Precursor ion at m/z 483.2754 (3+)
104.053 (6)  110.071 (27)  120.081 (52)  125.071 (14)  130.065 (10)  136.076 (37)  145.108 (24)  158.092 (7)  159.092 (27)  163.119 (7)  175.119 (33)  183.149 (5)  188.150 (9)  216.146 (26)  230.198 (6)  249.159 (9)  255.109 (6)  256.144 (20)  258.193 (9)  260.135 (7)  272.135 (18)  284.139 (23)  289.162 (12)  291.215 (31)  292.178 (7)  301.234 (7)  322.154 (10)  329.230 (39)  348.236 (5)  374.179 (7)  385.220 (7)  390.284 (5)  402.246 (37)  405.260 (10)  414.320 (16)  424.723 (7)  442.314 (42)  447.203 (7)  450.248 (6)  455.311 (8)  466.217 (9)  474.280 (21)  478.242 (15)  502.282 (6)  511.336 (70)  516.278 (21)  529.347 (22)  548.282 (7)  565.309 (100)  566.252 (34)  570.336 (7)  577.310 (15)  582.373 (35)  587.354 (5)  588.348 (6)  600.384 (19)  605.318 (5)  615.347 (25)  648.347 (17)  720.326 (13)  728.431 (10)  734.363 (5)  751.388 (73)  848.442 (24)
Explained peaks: 136.08 [imm. Y]; 145.11 [whole tag]; 158.09 [y1-NH3+]; 159.09 [imm. W]; 175.12 [y1+]; 188.15 [a1+]; 216.15 [b1+]; 256.14 [int. PW-CO]; 272.14 [y2-NH3+]; 284.14 [int. PW]; 289.16 [y2+]; 301.23 [a2+]; 329.23 [b2+]; 385.22 [y3-NH3+]; 402.25 [y3+]; 414.32 [a3+]; 424.72 [y6++]; 442.31 [b3+]; 447.20 [int. PWY]; 511.34 [b4-H2O+]; 529.35 [b4+]; 548.28 [y4-NH3+]; 565.31 [y4+]; 582.37 [b5-H2O+]; 600.38 [b5+]; 734.36 [y5-NH3+]; 751.39 [y5+]; 848.44 [y6+]
Leading candidate: (+144.10)-ALLSAPWYLNR (99%)
Chemical formula: C66[13C]3H106N17[15N]O16; Theoretical neutral mass: 1446.8105 Da; Explained intensity: 62%; Bond coverage: 10 of 10; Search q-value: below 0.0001; From protein: Beta-hexosaminidase subunit alpha (Hexa, P29416); Location: 413-423; Neutral mass: 1446.804 Da; Order taken from the database: none

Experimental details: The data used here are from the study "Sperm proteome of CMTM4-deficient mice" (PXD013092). Sample: Mus musculus. Conditions of this sample: material: sperm; itraq mix: Cmtm4 knockout and wild type. Proteolysis: trypsin. Instrument used: Q Exactive.